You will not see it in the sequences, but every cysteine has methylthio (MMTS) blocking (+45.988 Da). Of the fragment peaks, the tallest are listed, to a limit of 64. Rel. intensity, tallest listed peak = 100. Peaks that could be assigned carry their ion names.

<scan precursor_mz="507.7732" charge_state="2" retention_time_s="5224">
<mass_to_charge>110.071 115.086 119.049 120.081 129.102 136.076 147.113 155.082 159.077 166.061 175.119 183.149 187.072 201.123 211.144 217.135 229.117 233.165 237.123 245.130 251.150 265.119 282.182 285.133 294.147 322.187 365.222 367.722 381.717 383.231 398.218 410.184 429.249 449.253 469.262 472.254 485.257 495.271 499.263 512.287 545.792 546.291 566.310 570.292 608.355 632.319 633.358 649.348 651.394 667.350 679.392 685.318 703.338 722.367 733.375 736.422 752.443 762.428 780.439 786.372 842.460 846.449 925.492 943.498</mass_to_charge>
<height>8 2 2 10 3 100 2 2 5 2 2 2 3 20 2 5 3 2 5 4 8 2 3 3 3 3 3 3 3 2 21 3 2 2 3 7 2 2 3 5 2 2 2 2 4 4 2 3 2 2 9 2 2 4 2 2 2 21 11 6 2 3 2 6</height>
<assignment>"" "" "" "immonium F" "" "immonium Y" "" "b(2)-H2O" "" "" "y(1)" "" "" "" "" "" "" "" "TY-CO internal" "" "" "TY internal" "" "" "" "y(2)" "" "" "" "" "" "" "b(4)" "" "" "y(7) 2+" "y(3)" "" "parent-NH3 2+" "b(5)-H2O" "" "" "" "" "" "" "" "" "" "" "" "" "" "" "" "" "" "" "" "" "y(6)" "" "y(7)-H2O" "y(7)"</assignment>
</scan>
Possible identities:
* ATQKTYFR (99%)
Modified residues: none; Precursor mass error: +2.4 ppm; Matched intensity: 42%; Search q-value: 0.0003; Organism: Rattus norvegicus

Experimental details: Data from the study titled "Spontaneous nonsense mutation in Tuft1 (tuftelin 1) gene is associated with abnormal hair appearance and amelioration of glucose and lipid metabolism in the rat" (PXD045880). Sample source (organism): Rattus norvegicus. Recorded for this sample: strain: BXH6 recombinant inbred; material: liver; genotype: wild type. Cleaved with trypsin. Spectra from Orbitrap Exploris 480, fragmentation method HCD.